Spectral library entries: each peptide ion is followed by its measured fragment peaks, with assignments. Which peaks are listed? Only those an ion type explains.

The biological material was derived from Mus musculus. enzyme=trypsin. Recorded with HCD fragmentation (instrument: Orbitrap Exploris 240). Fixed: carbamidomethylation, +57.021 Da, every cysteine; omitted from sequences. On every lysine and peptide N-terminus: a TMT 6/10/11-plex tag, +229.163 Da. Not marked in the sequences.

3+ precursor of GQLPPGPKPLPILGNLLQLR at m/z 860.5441
175.1187  21.7 (y_1)
230.1698  100.0 (tag ion)
287.1911  14.2 (b_1)
387.2551  18.7 (a_2)
415.2501  84.7 (b_2)
500.3391  49.5 (a_3)
528.3339  99.9 (b_3)
609.3912  10.7 (internal PGPK)
617.3895  47.1 (b_8²⁺)
617.8906  50.3 (b_8²⁺ isotope)
625.3866  10.4 (b_4)
706.4437  18.5 (internal PPGPK)
722.4568  27.4 (b_10²⁺)
722.9587  36.2 (b_10²⁺ isotope)
779.4609  14.2 (b_6)
813.4861  11.4 (y_7)
819.5252  9.1 (internal PGPKPL)
901.0851  8.4 (y_14²⁺)
901.5877  12.8 (y_14²⁺ isotope)
926.5768  14.8 (y_8)
978.1195  12.5 (y_16²⁺)
1026.6473  35.1 (y_17²⁺)
1027.1486  83.7 (y_17²⁺ isotope)
1136.7136  65.7 (y_10)
1346.8510  56.6 (y_12)
1347.8547  63.9 (y_12 isotope)
Assignment confidence: 0.99